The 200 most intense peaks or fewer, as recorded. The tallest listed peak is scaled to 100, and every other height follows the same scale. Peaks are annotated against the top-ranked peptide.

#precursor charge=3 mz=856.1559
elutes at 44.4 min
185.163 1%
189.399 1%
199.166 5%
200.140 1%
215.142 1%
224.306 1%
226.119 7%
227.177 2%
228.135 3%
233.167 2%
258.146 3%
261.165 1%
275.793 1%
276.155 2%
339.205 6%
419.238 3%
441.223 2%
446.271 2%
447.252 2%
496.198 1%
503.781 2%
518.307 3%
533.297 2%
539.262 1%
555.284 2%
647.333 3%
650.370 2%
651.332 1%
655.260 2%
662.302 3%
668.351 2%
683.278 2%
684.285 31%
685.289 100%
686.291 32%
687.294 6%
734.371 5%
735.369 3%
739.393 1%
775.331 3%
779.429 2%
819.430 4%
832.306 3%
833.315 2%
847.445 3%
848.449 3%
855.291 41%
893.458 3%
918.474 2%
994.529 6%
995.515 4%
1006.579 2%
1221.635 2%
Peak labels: 276.155 (y2 +EK) | 533.297 (y5 +SGI) | 647.333 (y6 +N) | 734.371 (y7 +S) | 847.445 (y8 +I) | 994.529 (y9 +F) | 1221.635 (y11 +NI) | 227.177 (b2 +LI) | 258.146 (y2-H2O) | 735.369 (y7 M+1) | 848.449 (y8 M+1)
Candidates: {"LIPQLPTLENLLNIFISNSGIEK": "good"}
Modified residues: none; Monoisotopic mass: 2565.4418 Da; Precursor mass error: +1.6 ppm; Matched intensity: 10%; Backbone bonds with an ion: 8 of 22; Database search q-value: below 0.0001

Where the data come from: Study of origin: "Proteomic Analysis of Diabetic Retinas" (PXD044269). Material from Mus musculus was analysed. The digesting enzyme was trypsin. For these measurements the instrument was LTQ Orbitrap Velos.